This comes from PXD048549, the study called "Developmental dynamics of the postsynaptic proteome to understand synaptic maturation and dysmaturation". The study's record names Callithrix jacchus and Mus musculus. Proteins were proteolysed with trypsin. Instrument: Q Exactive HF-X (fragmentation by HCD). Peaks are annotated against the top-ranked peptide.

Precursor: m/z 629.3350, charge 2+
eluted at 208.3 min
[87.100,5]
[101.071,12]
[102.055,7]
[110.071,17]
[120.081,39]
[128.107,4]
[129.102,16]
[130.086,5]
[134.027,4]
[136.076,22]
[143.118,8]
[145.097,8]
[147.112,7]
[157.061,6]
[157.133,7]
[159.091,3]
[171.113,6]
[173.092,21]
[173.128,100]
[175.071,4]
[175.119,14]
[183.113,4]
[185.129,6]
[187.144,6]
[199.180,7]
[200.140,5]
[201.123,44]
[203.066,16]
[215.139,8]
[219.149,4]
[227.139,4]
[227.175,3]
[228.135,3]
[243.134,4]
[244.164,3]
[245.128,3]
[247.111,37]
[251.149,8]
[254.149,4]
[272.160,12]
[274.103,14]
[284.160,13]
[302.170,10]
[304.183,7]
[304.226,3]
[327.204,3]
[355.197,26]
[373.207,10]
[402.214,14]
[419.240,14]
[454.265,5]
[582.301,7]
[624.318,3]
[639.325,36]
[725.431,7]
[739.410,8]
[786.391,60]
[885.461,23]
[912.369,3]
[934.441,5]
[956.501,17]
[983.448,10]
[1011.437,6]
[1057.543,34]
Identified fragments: 175.119 [y1 +R] | 419.240 [y3 +PF] | 582.301 [y4 +Y] | 639.325 [y5 +G] | 786.391 [y6 +F] | 885.461 [y7 +V] | 956.501 [y8 +A] | 1057.543 [y9 +T] | 201.123 [b2 +TV] | 302.170 [b3 +T] | 373.207 [b4 +A] | 402.214 [y3-NH3] | 183.113 [b2-H2O] | 284.160 [b3-H2O] | 355.197 [b4-H2O] | 454.265 [b5-H2O] | 173.128 [a2] | 143.118 [internal AV-CO] | 145.097 [internal TA-CO] | 171.113 [internal AV] | 173.092 [internal TA] | 245.128 [internal PF] | 254.149 [internal VTA-H2O] | 272.160 [internal VTA] | 120.081 [imm. F] | 136.076 [imm. Y]
Rank 1: TVTAVFGYPFR [secure]
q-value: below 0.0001
Species: Callithrix jacchus
Residues whose order the peaks leave open: T1-V2, P9-F10